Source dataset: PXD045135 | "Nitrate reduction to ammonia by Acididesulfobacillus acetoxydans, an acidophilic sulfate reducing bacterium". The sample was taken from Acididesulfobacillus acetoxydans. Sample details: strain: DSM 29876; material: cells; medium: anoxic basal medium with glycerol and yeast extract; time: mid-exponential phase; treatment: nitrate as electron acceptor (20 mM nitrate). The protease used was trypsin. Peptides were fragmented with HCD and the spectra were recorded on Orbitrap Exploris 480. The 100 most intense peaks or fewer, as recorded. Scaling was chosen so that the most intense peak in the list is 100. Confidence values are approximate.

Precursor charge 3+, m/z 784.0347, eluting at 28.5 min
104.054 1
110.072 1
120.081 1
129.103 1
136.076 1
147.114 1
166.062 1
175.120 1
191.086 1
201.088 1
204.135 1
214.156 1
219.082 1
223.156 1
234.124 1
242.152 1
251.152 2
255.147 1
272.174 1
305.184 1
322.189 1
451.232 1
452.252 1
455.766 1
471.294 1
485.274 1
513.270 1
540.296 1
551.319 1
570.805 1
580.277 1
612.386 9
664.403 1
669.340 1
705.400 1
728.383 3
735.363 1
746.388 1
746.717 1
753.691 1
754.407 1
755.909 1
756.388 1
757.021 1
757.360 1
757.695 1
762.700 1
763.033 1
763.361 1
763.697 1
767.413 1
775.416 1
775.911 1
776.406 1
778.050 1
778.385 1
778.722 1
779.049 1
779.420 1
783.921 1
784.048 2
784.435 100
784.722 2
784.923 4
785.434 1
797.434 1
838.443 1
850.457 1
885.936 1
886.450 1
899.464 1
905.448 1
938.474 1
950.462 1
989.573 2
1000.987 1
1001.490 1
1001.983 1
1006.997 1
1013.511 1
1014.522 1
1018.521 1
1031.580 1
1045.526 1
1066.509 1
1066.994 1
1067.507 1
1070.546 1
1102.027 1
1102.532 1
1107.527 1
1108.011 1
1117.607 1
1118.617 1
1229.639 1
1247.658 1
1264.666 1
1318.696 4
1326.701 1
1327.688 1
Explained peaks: y_1 +R 175.12, y_4 +FFA 540.30, y_5 +E 669.34, y_6 +K 797.43, y_7²⁺ +L 455.77, y_9²⁺ +TE 570.81, y_14²⁺ 885.94, y_15²⁺ +E 950.46, y_16²⁺ +T 1000.99, y_17²⁺ +M 1066.51, y_18²⁺ +A 1102.03, b_2 +M(ox)A 219.08, y_6-H2O 779.42, a_2 191.09, parent-CH4SO³⁺ 762.70, imm. M 104.05, imm. F 120.08, parent-CH4SO³⁺+i 763.03, parent-CH4SO³⁺+2i 763.36, parent-CH4SO³⁺+3i 763.70, y_16²⁺+i 1001.49, y_16²⁺+2i 1001.98, y_18²⁺+i 1102.53
Assignment: M(ox)AMTESREEETELKEFFAR
Confidence: 90%
Not ruled out: n/a
Modifications: oxidation on M1 | Molecular formula: C99H156N26O36S2 | Precursor mass error: +8.7 ppm | Share of listed intensity explained: 6% | Bonds covered: 11 of 18 | Source protein: Hut operon positive regulatory protein (DEACI_2584, A0A8S0W3V9) | Neutral mass: 2349.082 Da